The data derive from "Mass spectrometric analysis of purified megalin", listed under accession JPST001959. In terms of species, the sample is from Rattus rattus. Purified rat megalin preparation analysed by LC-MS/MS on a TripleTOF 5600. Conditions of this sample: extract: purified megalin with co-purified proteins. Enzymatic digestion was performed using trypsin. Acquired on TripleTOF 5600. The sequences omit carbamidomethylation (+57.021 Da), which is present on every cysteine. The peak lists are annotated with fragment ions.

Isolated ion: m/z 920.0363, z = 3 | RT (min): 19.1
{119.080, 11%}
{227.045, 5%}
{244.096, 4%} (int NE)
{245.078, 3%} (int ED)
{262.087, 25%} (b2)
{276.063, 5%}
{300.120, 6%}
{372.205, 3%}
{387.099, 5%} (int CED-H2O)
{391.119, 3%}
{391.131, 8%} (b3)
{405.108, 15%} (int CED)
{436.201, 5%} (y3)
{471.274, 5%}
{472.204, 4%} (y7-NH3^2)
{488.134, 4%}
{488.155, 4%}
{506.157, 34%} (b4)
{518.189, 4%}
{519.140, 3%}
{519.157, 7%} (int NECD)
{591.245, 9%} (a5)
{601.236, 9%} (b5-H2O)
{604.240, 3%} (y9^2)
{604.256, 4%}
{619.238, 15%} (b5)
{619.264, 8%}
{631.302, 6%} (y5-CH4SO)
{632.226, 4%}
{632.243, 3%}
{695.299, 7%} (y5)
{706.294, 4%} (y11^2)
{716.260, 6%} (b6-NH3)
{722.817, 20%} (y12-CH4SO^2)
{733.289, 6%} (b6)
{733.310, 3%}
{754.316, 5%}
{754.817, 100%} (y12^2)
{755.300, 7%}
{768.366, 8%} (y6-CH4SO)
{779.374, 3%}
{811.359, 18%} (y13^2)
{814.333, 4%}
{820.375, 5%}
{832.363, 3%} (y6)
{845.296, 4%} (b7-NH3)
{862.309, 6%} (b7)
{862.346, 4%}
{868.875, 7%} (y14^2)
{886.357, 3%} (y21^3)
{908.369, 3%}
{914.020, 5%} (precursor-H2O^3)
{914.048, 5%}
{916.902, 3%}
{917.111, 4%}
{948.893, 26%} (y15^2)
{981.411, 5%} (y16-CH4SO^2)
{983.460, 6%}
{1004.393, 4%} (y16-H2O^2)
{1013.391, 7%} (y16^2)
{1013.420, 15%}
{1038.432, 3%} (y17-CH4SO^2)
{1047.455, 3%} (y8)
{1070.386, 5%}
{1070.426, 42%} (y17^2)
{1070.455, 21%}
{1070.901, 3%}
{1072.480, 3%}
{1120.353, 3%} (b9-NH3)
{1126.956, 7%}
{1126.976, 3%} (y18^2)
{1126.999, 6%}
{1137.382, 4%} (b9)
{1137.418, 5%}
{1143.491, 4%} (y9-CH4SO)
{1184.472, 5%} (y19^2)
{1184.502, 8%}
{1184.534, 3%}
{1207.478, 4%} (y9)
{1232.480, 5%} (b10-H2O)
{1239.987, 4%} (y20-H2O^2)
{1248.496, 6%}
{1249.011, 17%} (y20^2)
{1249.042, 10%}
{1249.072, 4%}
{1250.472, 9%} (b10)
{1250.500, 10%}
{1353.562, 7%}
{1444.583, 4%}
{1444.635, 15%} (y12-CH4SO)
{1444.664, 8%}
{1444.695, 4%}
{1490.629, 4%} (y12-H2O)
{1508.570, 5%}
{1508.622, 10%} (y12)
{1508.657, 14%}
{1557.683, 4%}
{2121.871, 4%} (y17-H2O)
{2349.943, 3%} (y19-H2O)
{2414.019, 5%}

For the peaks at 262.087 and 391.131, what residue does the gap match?
The gap is 129.044, which matches glutamate (E), residue mass 129.043.

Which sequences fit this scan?
* TCEDINECDIPGFCSQHCVNM(+15.99)R	0.99